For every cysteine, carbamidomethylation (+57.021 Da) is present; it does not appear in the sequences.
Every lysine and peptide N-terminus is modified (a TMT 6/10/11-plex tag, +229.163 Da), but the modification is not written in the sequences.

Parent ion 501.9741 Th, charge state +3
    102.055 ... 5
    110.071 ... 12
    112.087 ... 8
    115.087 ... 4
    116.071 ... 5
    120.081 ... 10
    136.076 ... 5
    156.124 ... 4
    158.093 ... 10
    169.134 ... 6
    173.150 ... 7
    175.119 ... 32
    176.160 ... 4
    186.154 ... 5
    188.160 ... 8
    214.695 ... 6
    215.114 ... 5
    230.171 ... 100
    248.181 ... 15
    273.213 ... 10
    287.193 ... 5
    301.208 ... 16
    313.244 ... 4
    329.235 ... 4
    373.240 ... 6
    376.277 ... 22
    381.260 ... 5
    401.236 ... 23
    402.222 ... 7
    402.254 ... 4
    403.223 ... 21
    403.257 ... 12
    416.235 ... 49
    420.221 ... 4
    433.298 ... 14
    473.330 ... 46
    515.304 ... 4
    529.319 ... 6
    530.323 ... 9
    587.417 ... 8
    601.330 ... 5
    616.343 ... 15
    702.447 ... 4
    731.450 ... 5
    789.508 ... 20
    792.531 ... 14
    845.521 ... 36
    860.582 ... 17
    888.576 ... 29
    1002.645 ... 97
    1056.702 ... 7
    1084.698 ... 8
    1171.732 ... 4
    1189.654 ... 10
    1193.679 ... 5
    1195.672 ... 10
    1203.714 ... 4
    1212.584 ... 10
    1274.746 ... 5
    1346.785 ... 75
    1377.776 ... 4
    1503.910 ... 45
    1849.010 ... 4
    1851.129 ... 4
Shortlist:
* AMKVPVSTGR, probability 0.99
Modified residues: only the fixed ones
Chemical formula: C60[13C]8H120N16[15N]2O17S
Monoisotopic mass: 1502.9009 Da
Share of listed intensity explained: 34%
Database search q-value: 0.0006
Precursor neutral mass: 1502.900 Da
Peak assignments:
    102.055 ... 5 <unknown>
    110.071 ... 12 <unknown>
    112.087 ... 8 <imm. R-NH3>
    115.087 ... 4 <unknown>
    116.071 ... 5 <unknown>
    120.081 ... 10 <unknown>
    136.076 ... 5 <unknown>
    156.124 ... 4 <unknown>
    158.093 ... 10 <y1-NH3>
    169.134 ... 6 <unknown>
    173.150 ... 7 <unknown>
    175.119 ... 32 <y1>
    176.160 ... 4 <unknown>
    186.154 ... 5 <unknown>
    188.160 ... 8 <unknown>
    214.695 ... 6 <unknown>
    215.114 ... 5 <y2-NH3>
    230.171 ... 100 <intact tag>
    248.181 ... 15 <unknown>
    273.213 ... 10 <a1>
    287.193 ... 5 <unknown>
    301.208 ... 16 <b1>
    313.244 ... 4 <unknown>
    329.235 ... 4 <unknown>
    373.240 ... 6 <unknown>
    376.277 ... 22 <unknown>
    381.260 ... 5 <unknown>
    401.236 ... 23 <unknown>
    402.222 ... 7 <unknown>
    402.254 ... 4 <unknown>
    403.223 ... 21 <unknown>
    403.257 ... 12 <unknown>
    416.235 ... 49 <unknown>
    420.221 ... 4 <y4>
    433.298 ... 14 <unknown>
    473.330 ... 46 <unknown>
    515.304 ... 4 <unknown>
    529.319 ... 6 <unknown>
    530.323 ... 9 <unknown>
    587.417 ... 8 <unknown>
    601.330 ... 5 <unknown>
    616.343 ... 15 <y6>
    702.447 ... 4 <unknown>
    731.450 ... 5 <unknown>
    789.508 ... 20 <b3>
    792.531 ... 14 <unknown>
    845.521 ... 36 <unknown>
    860.582 ... 17 <a4>
    888.576 ... 29 <b4>
    1002.645 ... 97 <unknown>
    1056.702 ... 7 <a6>
    1084.698 ... 8 <b6>
    1171.732 ... 4 <b7>
    1189.654 ... 10 <unknown>
    1193.679 ... 5 <unknown>
    1195.672 ... 10 <unknown>
    1203.714 ... 4 <y9>
    1212.584 ... 10 <unknown>
    1274.746 ... 5 <unknown>
    1346.785 ... 75 <unknown>
    1377.776 ... 4 <unknown>
    1503.910 ... 45 <p>
    1849.010 ... 4 <unknown>
    1851.129 ... 4 <unknown>

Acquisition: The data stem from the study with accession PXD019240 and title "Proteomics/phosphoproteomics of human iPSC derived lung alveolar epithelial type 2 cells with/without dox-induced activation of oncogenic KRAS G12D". The sample analysed here came from Homo sapiens. Sample details: strain: iPSC line with NKX2-1 GFP and SFTPC tdTomato reporters; material: iPSC-derived alveolar epithelial type 2 cells; genotype: doxycycline-inducible KRAS G12D in AAVS1; extract: whole proteome; tmt mix: doxycycline vs vehicle. Digestion enzyme: trypsin. Data acquired on Q Exactive HF-X. Peaks come from MaxQuant's processed lists, in which most multiply charged fragments are given as 1+.